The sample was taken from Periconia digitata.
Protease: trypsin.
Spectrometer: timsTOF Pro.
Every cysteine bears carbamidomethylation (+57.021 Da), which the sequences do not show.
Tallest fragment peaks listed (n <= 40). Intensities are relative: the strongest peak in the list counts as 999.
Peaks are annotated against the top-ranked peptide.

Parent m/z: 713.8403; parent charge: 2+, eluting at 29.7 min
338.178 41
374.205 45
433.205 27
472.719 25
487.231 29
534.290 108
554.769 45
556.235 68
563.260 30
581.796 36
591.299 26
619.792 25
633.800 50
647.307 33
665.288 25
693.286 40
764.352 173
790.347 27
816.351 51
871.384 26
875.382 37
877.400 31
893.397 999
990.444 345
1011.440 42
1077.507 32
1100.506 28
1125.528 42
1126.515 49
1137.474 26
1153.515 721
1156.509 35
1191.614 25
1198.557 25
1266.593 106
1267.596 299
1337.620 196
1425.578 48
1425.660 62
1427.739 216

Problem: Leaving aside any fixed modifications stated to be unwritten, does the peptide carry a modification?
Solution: No reportable modification.

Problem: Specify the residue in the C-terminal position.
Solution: Alanine, written A.

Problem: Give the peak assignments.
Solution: [(534.290, "y5+"), (338.178, "b3+ +SLH"), (665.288, "b6+ +PDD"), (764.352, "b7+ +V"), (893.397, "b8+ +E"), (990.444, "b9+ +P"), (1153.515, "b10+ +Y"), (1266.593, "b11+ +L"), (633.800, "b11++"), (1337.620, "b12+ +A"), (875.382, "b8-H2O+"), (374.205, "int PYL")]

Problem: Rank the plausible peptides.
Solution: SLHPDDVEPYLAA
How sure: 99%

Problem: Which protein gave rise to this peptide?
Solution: tyrosinase (PDIGIT_LOCUS11558, A0A9W4ULZ7), residues 701 to 713.

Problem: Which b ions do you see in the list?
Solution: b3, b6, b7, b8, b9, b10, b11 and b12.